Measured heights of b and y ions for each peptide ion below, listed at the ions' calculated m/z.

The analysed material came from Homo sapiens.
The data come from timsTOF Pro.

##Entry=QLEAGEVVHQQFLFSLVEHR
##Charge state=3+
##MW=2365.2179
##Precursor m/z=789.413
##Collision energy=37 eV
441.220(36) "y3"
442.230(44) "b4"
540.289(48) "y4"
546.278(56) "b10^2+"
638.346(22) "y10^2+"
653.373(62) "y5"
740.383(47) "b13^2+"
740.405(61) "y6"
770.905(45) "y12^2+"
820.439(37) "y13^2+"
887.473(41) "y7"
963.005(52) "y16^2+"
963.489(100) "b9"
963.510(76) "b17^2+"
998.524(31) "y17^2+"
1063.045(47) "y18^2+"
1147.626(40) "y9"
1275.684(31) "y10"
1540.802(39) "y12"

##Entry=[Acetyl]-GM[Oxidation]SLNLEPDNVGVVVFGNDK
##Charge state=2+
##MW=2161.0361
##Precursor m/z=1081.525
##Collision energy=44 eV
580.273(54) "y5"
679.341(28) "y6"
778.409(52) "y7"
1033.568(82) "y10"
1262.638(46) "y12"
1359.690(42) "y13"
1488.733(100) "y14"

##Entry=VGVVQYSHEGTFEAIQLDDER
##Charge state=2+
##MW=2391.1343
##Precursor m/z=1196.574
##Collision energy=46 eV
775.358(65) "y6"
870.447(100) "b8"
999.489(70) "b9"
1235.590(27) "y10"
1304.627(73) "b12"

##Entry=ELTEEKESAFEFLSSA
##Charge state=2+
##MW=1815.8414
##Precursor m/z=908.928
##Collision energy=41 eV
243.134(31) "b2"
264.119(60) "y3"
344.182(62) "b3"
377.203(56) "y4"
473.224(51) "b4"
524.271(44) "y5"
602.267(48) "b5"
730.362(71) "b6"
800.383(65) "y7"
859.404(24) "b7"
946.436(45) "b8"
1017.474(43) "b9"
1164.542(100) "b10"
1215.589(63) "y11"
1293.584(61) "b11"
1440.653(37) "b12"

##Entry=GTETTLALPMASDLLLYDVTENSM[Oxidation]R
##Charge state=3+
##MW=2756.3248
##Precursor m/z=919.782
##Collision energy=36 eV
389.167(81) "b4"
409.186(42) "y3"
565.743(80) "y9^2+"
603.298(73) "b6"
674.336(88) "b7"
735.369(51) "y12^2+"
753.320(82) "y6"
787.420(84) "b8"
852.388(100) "y7"
967.415(43) "y8"
985.964(65) "y17^2+"
1042.506(97) "y18^2+"
1086.550(61) "b11"
1130.478(85) "y9"
1243.562(41) "y10"

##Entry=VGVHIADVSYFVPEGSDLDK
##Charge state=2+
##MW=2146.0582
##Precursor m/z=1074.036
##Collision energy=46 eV
375.224(43) "y3"
393.224(100) "b4"
577.346(87) "b6"
634.304(83) "y6"
791.441(37) "b8"
860.400(80) "y8"
878.473(69) "b9"
959.468(53) "y9"
1287.673(53) "b12"
1356.632(65) "y12"

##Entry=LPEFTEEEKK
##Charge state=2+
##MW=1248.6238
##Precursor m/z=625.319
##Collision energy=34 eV
275.208(29) "y2"
487.255(97) "b4"
662.336(81) "y5"
717.345(100) "b6"
763.383(78) "y6"
910.452(42) "y7"
1039.494(77) "y8"
1136.547(92) "y9"

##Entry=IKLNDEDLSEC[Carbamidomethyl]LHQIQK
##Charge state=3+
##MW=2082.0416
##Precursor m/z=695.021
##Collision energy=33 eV
516.314(100) "y4"
653.373(43) "y5"
685.840(83) "y11^2+"
766.457(51) "y6"
848.404(86) "b14^2+"
864.896(62) "y14^2+"
904.946(74) "b15^2+"
921.439(76) "y15^2+"
985.486(66) "y16^2+"
1055.530(66) "y8"
1142.562(46) "y9"

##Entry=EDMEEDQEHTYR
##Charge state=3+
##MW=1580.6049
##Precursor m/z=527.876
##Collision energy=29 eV
353.169(65) "y5^2+"
439.230(42) "y3"
474.712(66) "y7^2+"
505.160(34) "b4"
539.233(30) "y8^2+"
576.289(37) "y4"
603.755(57) "y9^2+"
669.275(43) "y10^2+"
705.331(100) "y5"
726.788(42) "y11^2+"
833.390(21) "y6"
948.417(47) "y7"
1077.460(27) "y8"

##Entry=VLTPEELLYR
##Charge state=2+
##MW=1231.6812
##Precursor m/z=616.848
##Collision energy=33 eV
213.160(44) "b2"
564.350(46) "y4"
693.393(48) "y5"
822.436(87) "y6"
919.488(53) "y7"
1020.536(100) "y8"
1133.620(17) "y9"

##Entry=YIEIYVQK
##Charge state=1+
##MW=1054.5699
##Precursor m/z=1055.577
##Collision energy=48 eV
406.197(69) "b3"
519.281(100) "b4"
537.303(40) "y4"
650.387(45) "y5"
682.345(87) "b5"
779.430(87) "y6"
781.413(52) "b6"
909.472(45) "b7"

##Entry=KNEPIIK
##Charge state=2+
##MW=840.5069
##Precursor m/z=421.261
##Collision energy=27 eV
372.188(42) "b3"
373.281(60) "y3"
469.241(27) "b4"
470.334(40) "y4"
582.325(100) "b5"
599.376(40) "y5"
695.409(21) "b6"
713.419(92) "y6"

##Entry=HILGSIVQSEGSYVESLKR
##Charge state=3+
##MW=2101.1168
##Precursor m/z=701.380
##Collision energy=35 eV
364.234(66) "b3"
416.298(56) "y3"
421.256(37) "b4"
468.269(70) "b9^2+"
491.272(20) "y8^2+"
503.330(64) "y4"
508.288(31) "b5"
621.372(74) "b6"
627.820(61) "y11^2+"
632.373(39) "y5"
720.440(100) "b7"
731.441(23) "y6"
841.441(36) "y15^2+"
848.499(23) "b8"
894.504(54) "y7"
926.494(98) "y17^2+"
935.531(37) "b9"
964.510(31) "b18^2+"
981.536(43) "y8"
1038.558(36) "y9"
1064.573(37) "b10"
1121.595(35) "b11"
1167.600(19) "y10"
1254.632(34) "y11"
1382.691(15) "y12"

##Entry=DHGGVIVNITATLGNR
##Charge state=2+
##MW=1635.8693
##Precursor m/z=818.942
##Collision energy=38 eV
253.093(62) "b2"
367.136(100) "b4"
466.204(36) "b5"
560.315(55) "y5"
579.289(20) "b6"
631.352(33) "y6"
678.357(26) "b7"
732.400(41) "y7"
792.400(28) "b8"
845.484(34) "y8"
905.484(22) "b9"
959.527(24) "y9"
1006.532(17) "b10"
1058.595(39) "y10"
1171.679(37) "y11"
1270.748(39) "y12"
1384.791(29) "y14"